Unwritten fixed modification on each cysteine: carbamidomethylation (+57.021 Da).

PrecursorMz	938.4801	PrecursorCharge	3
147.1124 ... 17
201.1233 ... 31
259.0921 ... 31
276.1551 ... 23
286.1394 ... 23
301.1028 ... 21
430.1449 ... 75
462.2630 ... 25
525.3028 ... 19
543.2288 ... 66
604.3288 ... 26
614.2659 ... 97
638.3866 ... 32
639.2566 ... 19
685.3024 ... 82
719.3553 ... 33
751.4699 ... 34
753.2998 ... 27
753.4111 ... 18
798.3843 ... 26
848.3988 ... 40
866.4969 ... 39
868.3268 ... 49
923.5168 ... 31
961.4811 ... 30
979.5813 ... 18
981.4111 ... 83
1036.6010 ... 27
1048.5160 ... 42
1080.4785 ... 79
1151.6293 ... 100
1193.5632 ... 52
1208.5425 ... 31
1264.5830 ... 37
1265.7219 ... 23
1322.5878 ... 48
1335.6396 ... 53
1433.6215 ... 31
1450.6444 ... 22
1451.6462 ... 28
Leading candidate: DLPKAVELLGDIVQNCSLEDSQIEK, confident, 99%
Calculated mass: 2812.4164 Da | Precursor error: +0.7 ppm | Share of listed intensity explained: 43% | Bonds covered: 16 of 24 | Source protein: Cytochrome b-c1 complex subunit 1, mitochondrial (UQCRC1, P31930) | Position in protein: 139-163
Matched peaks: 147.1124 is y1 | 276.1551 is y2 | 604.3288 is y5 | 719.3553 is y6 | 848.3988 is y7 | 961.4811 is y8 | 1048.5160 is y9 | 1208.5425 is y10 | 1322.5878 is y11 | 1450.6444 is y12 | 525.3028 is b5 | 753.4111 is b7 | 866.4969 is b8 | 979.5813 is b9 | 1036.6010 is b10 | 1151.6293 is b11 | 1433.6215 is y12-17 | 201.1233 is a2 | 286.1394 is int LGD | 638.3866 is int PKAVEL | 1451.6462 is y12 isotope

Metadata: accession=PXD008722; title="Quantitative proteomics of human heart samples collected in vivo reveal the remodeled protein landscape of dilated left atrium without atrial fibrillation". Sampled organism(s): Homo sapiens. Conditions of this sample: material: right atrium biopsy; clinical group: mitral valve regurgitation; fraction: 1. The proteins had been digested by trypsin. Setup: Q Exactive, HCD.